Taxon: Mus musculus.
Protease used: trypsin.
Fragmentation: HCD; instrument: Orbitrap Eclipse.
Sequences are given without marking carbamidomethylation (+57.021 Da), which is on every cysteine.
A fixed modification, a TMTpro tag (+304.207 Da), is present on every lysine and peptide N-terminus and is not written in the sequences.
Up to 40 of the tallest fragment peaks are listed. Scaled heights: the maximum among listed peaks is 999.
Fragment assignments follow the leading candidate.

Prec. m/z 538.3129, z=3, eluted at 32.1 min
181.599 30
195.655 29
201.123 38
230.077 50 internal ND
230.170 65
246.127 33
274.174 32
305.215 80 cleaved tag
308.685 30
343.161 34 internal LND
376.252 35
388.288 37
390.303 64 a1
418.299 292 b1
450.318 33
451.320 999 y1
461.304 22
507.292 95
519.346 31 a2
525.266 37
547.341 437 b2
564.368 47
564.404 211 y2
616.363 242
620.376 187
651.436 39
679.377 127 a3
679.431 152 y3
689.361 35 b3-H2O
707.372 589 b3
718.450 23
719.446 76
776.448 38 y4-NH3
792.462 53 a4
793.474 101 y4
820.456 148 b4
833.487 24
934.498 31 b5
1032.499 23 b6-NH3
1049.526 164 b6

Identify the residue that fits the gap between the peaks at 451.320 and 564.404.
Subtraction gives 113.084, which matches the residue mass of leucine or isoleucine (L/I) (113.084).

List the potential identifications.
IECLNDIK (secure)

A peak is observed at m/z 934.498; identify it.
That peak, m/z 934.498, is b5: the first 5 residues (IECLN), charge 1+.

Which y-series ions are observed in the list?
y1, y2, y3 and y4.

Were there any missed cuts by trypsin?
Missed sites: 0.

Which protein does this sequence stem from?
Phosphatidate phosphatase LPIN2 (Lpin2, Q99PI5), residues 785 to 792.